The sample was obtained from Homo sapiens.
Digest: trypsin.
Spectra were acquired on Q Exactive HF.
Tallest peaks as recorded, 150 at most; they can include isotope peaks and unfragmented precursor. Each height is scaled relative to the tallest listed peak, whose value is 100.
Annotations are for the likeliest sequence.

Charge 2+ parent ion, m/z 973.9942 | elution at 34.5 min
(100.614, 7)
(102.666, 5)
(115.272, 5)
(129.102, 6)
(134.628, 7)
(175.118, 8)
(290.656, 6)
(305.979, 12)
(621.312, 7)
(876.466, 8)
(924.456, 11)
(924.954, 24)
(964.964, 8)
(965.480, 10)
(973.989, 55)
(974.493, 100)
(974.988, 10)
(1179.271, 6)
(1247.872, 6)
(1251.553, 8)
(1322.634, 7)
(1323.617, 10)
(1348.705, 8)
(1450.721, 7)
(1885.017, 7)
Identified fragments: y1 = 175.118, y5 = 621.312, y8 = 876.466, y17²⁺ = 924.456, precursor-NH3²⁺ = 965.480, precursor²⁺ = 973.989, precursor²⁺ isotope = 974.493, precursor²⁺ 2nd isotope = 974.988, y12 = 1322.634, y13 = 1450.721
Top hit: VPQATKAEMDAAIASC[+57.0215]KR
Estimated probability: 90%
Theoretical neutral mass: 1945.9714 Da | Precursor error: +1.3 ppm | Intensity explained: 64% | Bonds covered: 6 of 17 | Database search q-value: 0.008 | Precursor neutral mass: 1945.974 Da